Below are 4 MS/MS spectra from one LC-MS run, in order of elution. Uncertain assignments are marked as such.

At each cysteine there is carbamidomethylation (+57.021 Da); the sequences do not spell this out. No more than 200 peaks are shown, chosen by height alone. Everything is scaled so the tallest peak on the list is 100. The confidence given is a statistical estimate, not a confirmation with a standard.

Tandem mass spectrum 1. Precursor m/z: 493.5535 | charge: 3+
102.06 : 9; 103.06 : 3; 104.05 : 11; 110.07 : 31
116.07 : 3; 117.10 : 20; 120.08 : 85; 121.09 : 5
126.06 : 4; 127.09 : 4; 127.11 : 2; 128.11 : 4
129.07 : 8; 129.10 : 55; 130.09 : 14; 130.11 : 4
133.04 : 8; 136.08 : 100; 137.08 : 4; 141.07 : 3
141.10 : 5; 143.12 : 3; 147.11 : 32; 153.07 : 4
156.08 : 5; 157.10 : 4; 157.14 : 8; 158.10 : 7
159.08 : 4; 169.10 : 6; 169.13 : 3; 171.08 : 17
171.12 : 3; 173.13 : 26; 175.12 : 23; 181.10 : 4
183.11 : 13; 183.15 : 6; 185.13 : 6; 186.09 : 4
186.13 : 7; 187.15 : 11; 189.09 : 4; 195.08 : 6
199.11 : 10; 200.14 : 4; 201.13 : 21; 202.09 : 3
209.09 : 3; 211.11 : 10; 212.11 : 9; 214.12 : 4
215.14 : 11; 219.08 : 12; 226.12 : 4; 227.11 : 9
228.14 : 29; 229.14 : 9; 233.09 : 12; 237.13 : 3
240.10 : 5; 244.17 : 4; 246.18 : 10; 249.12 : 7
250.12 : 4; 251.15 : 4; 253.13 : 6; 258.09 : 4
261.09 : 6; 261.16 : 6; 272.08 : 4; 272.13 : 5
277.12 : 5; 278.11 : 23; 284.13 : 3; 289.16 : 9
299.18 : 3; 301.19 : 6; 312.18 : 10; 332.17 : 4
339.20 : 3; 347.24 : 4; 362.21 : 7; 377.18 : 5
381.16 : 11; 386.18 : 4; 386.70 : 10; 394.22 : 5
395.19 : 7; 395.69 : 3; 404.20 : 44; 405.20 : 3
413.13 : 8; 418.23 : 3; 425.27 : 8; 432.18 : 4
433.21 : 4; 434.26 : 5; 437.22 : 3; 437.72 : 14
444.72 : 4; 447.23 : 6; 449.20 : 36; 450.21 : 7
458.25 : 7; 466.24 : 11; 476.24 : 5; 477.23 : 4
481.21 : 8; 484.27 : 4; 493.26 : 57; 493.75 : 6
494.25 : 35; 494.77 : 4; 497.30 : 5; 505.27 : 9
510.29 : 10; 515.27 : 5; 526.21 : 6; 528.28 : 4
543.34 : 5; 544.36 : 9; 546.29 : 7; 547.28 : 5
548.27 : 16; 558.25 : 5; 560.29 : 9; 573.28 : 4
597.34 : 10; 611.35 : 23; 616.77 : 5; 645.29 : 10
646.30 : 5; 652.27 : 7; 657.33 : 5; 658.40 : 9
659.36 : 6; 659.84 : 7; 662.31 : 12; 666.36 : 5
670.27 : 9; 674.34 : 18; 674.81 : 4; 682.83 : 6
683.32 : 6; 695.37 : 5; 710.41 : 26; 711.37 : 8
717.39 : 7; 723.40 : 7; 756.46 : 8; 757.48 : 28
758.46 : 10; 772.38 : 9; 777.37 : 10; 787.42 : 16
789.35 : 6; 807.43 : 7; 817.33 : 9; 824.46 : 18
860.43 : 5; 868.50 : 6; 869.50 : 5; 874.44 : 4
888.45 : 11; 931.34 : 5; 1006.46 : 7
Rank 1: CDHLSGFNVCNR 95%
Precursor error: +13.2 ppm | Bonds covered: 8 of 11 | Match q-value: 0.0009 | Residues whose order the peaks leave open: C1-H3, S5-G6
Labelled peaks: 175.12 [y1]; 289.16 [y2]; 449.20 [y3]; 548.27 [y4]; 662.31 [y5]; 413.13 [b3]; 526.21 [b4]; 670.27 [b6]; 817.33 [b7]; 158.10 [y1-NH3]; 272.13 [y2-NH3]; 432.18 [y3-NH3]; 645.29 [y5-NH3]; 133.04 [a1]; 789.35 [a7]; 110.07 [immonium H]; 120.08 [immonium F]; 121.09 [immonium F 13C]

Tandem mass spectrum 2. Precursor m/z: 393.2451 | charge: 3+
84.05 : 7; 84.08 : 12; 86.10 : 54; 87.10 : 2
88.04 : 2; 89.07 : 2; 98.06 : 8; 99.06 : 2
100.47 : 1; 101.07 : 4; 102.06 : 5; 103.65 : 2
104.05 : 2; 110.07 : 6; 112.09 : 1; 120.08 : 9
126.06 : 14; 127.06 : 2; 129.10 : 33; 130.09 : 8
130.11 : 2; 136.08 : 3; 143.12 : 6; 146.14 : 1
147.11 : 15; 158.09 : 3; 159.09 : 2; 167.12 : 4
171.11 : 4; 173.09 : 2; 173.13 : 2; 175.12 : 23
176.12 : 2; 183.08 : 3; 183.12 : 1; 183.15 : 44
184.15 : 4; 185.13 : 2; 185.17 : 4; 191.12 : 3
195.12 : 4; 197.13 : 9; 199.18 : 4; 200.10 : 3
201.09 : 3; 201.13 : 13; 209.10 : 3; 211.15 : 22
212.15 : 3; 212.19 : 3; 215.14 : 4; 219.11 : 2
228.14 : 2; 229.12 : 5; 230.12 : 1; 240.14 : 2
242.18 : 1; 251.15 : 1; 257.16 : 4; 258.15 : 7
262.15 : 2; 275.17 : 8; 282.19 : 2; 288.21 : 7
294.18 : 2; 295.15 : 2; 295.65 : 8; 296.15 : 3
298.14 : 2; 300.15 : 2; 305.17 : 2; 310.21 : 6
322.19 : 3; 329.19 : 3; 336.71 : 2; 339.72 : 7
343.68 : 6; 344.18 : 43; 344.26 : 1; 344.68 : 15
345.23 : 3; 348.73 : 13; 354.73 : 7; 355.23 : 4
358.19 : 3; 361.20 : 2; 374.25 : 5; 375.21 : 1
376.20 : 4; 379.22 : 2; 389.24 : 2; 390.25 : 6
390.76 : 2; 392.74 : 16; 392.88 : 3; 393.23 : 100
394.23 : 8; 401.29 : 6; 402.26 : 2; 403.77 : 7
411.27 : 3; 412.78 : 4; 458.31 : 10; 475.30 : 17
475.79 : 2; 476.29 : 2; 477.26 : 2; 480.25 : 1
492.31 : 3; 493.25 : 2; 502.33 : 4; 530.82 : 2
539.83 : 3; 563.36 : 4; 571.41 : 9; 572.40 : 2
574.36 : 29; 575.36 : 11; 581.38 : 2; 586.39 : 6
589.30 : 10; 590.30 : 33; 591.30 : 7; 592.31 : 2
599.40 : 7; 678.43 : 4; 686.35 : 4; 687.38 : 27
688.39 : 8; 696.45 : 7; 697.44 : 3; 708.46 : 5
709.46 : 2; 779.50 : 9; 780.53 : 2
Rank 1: VEAVAHILGIR 99%
Precursor error: +13.2 ppm | Bonds covered: 8 of 10 | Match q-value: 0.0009 | Residues whose order the peaks leave open: A3-V4, H6-I7
Labelled peaks: 175.12 [y1]; 288.21 [y2]; 345.23 [y3]; 458.31 [y4]; 708.46 [y6]; 354.73 [y6++]; 779.50 [y7]; 390.25 [y7++]; 475.30 [y9++]; 539.83 [y10++]; 229.12 [b2]; 158.09 [y1-NH3]; 530.82 [y10-H2O++]; 201.13 [a2]; 322.19 [int(AHI)]; 84.05 [immonium E-H2O]; 86.10 [immonium L/I]; 102.06 [immonium E]; 110.07 [immonium H]; 112.09 [immonium R-NH3]; 87.10 [immonium L/I 13C]; 176.12 [y1 13C]; 355.23 [y6++ 13C]; 390.76 [y7++ 13C]; 709.46 [y6 13C]

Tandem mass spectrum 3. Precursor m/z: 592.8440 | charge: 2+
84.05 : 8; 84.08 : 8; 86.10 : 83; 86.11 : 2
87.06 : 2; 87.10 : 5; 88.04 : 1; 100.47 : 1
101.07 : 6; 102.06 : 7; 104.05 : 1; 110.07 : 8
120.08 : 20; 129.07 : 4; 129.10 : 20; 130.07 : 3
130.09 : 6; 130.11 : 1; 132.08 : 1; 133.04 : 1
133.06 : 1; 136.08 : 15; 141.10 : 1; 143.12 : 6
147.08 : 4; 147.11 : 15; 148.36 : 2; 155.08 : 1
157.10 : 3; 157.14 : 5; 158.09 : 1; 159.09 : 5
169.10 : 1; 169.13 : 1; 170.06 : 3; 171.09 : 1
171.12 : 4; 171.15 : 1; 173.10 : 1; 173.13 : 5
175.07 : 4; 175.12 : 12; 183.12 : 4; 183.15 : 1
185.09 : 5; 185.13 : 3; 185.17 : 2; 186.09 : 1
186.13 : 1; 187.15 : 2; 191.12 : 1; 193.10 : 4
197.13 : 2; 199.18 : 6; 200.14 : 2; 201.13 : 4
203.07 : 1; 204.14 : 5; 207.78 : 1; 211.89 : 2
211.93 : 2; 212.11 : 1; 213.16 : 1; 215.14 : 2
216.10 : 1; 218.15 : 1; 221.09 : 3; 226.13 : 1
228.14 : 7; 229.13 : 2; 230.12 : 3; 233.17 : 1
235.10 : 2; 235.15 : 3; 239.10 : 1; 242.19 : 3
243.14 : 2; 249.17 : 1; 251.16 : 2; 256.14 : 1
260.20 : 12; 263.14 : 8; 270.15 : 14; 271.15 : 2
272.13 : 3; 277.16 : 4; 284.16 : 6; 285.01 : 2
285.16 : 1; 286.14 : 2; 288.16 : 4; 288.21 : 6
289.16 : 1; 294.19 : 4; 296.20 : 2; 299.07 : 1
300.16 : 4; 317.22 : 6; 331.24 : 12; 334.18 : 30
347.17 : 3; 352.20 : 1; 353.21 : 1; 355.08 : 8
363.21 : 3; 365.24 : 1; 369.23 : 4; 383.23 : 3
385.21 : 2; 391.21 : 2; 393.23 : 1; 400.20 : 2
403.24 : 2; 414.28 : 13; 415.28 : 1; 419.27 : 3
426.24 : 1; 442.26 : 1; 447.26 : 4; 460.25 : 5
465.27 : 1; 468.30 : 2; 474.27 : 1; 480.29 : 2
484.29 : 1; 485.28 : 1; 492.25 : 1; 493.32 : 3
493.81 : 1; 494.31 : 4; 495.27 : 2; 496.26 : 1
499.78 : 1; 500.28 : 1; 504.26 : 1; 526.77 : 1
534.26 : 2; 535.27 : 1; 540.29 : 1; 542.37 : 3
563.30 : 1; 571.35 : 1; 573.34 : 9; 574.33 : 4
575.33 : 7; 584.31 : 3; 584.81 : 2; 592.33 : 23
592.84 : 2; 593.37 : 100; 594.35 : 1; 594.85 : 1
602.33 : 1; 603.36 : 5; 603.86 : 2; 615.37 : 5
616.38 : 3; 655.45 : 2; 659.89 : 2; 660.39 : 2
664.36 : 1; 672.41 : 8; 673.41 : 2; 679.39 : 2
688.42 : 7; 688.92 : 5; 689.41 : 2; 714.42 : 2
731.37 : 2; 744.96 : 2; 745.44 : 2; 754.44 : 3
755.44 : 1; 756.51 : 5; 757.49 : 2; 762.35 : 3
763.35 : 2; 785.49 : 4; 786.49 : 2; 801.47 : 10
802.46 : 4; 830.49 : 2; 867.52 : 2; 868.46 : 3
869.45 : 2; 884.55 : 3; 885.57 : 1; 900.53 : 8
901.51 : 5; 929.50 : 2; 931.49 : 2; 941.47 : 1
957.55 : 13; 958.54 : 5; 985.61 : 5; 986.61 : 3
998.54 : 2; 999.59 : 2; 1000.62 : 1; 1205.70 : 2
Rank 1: GAVGDLVIIGDR 95%
Precursor error: +14.6 ppm | Bonds covered: 9 of 11 | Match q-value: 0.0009 | Residues whose order the peaks leave open: G1-A2, G10-D11
Labelled peaks: 175.12 [y1]; 347.17 [y3]; 460.25 [y4]; 573.34 [y5]; 672.41 [y6]; 785.49 [y7]; 900.53 [y8]; 957.55 [y9]; 129.07 [b2]; 228.14 [b3]; 158.09 [y1-NH3]; 442.26 [y8-NH3++]; 495.27 [b6-H2O]; 101.07 [a2]; 200.14 [a3]; 272.13 [int(VGD)]; 286.14 [int(GDL)]; 385.21 [int(VGDL)]; 86.10 [immonium L/I]; 88.04 [immonium D]; 87.10 [immonium L/I 13C]; 786.49 [y7 13C]; 958.54 [y9 13C]

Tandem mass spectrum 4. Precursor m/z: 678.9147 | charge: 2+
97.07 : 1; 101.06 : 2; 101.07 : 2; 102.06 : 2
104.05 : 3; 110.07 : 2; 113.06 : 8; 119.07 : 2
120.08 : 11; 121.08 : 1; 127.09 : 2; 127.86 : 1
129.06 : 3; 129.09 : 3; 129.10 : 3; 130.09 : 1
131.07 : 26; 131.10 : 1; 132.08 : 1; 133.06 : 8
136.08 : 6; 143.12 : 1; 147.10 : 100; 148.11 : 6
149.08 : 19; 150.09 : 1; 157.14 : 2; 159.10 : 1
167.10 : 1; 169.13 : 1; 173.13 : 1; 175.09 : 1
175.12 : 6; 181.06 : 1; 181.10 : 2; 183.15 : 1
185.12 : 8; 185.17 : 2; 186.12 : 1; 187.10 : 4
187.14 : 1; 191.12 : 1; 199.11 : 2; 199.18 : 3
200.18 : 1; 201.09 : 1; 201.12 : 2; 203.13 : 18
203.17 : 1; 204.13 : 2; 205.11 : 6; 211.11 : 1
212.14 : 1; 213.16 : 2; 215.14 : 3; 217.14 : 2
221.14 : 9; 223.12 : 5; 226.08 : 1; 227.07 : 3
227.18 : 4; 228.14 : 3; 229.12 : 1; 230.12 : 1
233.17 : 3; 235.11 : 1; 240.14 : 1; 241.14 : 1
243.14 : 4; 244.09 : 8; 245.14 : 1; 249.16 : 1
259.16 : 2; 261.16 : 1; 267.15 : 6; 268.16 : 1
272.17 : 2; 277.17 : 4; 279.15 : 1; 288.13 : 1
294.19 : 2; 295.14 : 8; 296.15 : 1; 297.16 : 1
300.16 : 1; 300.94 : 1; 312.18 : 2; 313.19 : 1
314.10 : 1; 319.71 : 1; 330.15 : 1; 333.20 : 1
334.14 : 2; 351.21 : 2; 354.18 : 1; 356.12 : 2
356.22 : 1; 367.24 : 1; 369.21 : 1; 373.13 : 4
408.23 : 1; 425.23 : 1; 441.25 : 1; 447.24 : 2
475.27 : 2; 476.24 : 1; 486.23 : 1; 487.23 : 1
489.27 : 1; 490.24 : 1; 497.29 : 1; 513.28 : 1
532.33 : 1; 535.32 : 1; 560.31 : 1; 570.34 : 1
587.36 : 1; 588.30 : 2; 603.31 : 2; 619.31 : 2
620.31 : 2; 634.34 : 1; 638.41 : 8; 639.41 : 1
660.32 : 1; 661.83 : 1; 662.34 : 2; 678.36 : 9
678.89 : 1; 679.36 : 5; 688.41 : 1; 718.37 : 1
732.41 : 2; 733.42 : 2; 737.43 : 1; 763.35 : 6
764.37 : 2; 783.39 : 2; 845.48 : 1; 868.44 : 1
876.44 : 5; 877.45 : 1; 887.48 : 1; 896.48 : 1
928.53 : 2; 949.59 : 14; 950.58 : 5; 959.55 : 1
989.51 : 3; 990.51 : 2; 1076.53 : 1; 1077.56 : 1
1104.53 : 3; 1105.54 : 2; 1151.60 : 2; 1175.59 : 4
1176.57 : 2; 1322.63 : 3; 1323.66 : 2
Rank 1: FFIPTIPGLVPR 25%; alternatively something else 75%
Labelled peaks: 175.12 [y1]; 272.17 [y2]; 638.41 [y6]; 319.71 [y6++]; 949.59 [y9]; 295.14 [b2]; 408.23 [b3]; 267.15 [a2]; 120.08 [immonium F]; 121.08 [immonium F 13C]; 639.41 [y6 13C]

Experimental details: Source species: Homo sapiens. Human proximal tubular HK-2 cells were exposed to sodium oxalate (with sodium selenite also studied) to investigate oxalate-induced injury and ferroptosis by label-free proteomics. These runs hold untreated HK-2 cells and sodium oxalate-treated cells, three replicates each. Sample conditions: strain: HK-2; material: cells. Digested with trypsin. For these measurements the instrument was Q Exactive and fragmentation was done by HCD.